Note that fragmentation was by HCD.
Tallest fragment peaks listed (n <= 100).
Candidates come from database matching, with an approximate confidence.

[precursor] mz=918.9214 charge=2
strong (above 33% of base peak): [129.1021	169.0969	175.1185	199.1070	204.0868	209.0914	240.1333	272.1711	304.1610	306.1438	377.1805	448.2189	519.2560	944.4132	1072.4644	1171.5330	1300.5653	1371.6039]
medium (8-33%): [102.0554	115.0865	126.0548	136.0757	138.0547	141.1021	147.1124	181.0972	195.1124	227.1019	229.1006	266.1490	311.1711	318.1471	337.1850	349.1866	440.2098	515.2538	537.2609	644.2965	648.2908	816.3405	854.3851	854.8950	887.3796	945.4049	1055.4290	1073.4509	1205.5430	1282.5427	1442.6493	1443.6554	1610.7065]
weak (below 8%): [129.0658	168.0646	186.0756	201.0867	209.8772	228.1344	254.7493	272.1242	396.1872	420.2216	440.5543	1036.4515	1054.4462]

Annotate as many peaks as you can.
mz,ion
175.1185,y1 +R
272.1711,y2 +P
515.2538,y4 +NE
644.2965,y5 +E
816.3405,y7 +GN(+0.98)
887.3796,y8 +A
944.4132,y9 +G
1072.4644,y10 +Q
1171.5330,y11 +V
1300.5653,y12 +E
1371.6039,y13 +A
1442.6493,y14 +A
1610.7065,y16 +PA
854.3851,y17++ +P
227.1019,b2 +EP
537.2609,b6
1054.4462,y10-H2O
1055.4290,y10-NH3
1282.5427,y12-H2O
209.0914,b2-H2O
306.1438,b3-H2O
377.1805,b4-H2O
448.2189,b5-H2O
519.2560,b6-H2O
648.2908,b7-H2O
102.0554,a1
199.1070,a2
129.0658,internal-GA
141.1021,internal-PA-CO
169.0969,internal-PA
195.1124,internal-PP
201.0867,internal-AE
228.1344,internal-VQ
240.1333,internal-PAA
266.1490,internal-PPA
272.1242,internal-AAE
311.1711,internal-PAAA
337.1850,internal-PPAA
440.2098,internal-PAAAE
1443.6554,y14 13C

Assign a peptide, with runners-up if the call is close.
* EPPAAAEVQGAGN(+0.98)ENEPR | near certain, 99%

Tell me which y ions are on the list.
y1, y2, y4, y5, y7, y8, y9, y10, y11, y12, y13, y14, y16 and y17.

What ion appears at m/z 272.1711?
The signal at m/z 272.1711 is annotated y2: the last 2 residues (PR), charge 1+.

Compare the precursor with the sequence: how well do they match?
m/z calculated: 918.9216. Resulting error: -0.2 ppm.

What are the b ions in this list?
b2 and b6.